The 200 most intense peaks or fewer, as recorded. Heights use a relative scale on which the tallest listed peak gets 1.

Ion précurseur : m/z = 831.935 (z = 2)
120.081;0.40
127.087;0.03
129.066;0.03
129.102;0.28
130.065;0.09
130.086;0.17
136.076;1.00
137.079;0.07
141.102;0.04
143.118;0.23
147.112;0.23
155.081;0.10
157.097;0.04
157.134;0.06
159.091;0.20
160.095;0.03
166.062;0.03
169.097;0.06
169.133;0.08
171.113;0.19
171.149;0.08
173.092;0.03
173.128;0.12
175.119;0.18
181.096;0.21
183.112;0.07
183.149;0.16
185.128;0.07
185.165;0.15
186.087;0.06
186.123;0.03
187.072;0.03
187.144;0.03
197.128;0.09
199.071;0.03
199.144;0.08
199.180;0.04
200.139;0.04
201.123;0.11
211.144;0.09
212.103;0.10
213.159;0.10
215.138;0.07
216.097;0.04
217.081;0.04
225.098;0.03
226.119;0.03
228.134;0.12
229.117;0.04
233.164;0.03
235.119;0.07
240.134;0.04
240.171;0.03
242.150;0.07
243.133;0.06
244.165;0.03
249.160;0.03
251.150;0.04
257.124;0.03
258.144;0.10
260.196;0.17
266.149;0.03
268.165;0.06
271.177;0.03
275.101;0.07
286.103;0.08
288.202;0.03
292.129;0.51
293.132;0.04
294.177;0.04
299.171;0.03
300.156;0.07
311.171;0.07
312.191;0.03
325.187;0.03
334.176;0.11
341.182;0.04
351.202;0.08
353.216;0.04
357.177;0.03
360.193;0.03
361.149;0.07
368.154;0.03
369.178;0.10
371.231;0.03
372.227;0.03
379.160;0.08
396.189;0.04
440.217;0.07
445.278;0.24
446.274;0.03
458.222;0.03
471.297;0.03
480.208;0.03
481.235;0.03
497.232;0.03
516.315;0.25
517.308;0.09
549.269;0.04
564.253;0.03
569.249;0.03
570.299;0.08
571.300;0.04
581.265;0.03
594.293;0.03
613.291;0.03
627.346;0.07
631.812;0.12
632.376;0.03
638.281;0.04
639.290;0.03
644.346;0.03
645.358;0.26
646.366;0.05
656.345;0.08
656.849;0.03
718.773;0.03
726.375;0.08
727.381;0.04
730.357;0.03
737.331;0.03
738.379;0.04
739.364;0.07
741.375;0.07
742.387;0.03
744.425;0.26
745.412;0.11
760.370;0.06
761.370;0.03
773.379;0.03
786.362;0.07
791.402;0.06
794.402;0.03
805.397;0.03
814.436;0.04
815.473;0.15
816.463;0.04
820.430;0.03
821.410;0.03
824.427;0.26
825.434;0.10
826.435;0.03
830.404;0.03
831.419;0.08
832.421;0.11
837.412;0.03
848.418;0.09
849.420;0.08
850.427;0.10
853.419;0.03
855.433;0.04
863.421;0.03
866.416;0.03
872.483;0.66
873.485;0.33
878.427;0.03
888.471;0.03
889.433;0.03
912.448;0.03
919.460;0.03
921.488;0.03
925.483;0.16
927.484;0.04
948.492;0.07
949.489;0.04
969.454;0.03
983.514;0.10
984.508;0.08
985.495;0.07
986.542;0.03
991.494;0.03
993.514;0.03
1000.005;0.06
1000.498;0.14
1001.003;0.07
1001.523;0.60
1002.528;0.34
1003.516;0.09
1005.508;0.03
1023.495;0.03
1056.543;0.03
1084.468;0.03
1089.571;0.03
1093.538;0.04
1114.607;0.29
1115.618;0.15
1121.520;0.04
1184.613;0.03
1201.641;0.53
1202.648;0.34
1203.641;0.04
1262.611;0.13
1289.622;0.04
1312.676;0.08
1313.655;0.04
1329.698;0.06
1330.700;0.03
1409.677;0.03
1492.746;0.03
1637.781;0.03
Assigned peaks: 136.076 is immonium Y; 872.483 is y9; 1001.523 is y10; 1201.641 is y12; 292.129 is int(YQ); 1002.528 is y10 isotope; 1202.648 is y12 isotope; 873.485 is y9 isotope; 1114.607 is y11; 129.102 is y1-18; 645.358 is y6; 744.425 is y7; 516.315 is y5; 445.278 is y4; 147.112 is y1; 143.118 is a2; 171.113 is b2; 130.086 is y1-17; 260.196 is y2; 1115.618 is y11 isotope; 815.473 is y8; 1000.498 is b10-18; 228.134 is int(GAV); 173.128 is int(SL-28); 201.123 is int(SL); 334.176 is b3; 983.514 is y10-18; 848.418 is b8; 849.420 is b8 isotope; 1312.676 is y13-17; 656.345 is y13-18^2+; 379.160 is int(YQS); 137.079 is immonium Y isotope; 361.149 is int(YQS-18); 215.138 is int(LE-28); 300.156 is int(LEG); 183.112 is int(SL-18); 242.150 is int(QL); 186.087 is int(GQ); 791.402 is b7; 243.133 is int(LE); 1329.698 is y13; 646.366 is y6 isotope; 293.132 is int(YQ) isotope; 738.379 is y14-17^2+; 216.097 is int(QS); 229.117 is int(VQ[+0.9840]); 549.269 is b5; 1203.641 is y12 2nd isotope; 299.171 is int(GQL); 656.849 is y13-18^2+ isotope; 1184.613 is y12-17; 257.124 is int(AGQ); 458.222 is int(QSLE); 1492.746 is y14; 1330.700 is y13 isotope; 644.346 is b6-18; 129.066 is int(GA); 357.177 is int(EGAV); 919.460 is b9; 773.379 is b7-18; 187.072 is int(EG); 371.231 is y3-17
Peptide call: GIYQSLEGAVQ[+0.9840]AGQLK
Certainty: almost certain
Mods: deamidation on Q11
Molecular formula: C73H119N19O25
Calculated mass: 1661.8625 Da
Explained intensity: 55%
Cleavages seen: 13 of 15
Protein match: Plectin (PLEC, Q15149)
Species: Homo sapiens
Residues whose order the peaks leave open: G1-I2, G13-Q14

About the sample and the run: Taxonomy: Homo sapiens. Conditions of this sample: run type: fraction series; strain: HEK293; material: cells; dose: 250 µg peptide; fraction: 05. Cleavage enzyme: trypsin. Dissociation method: HCD.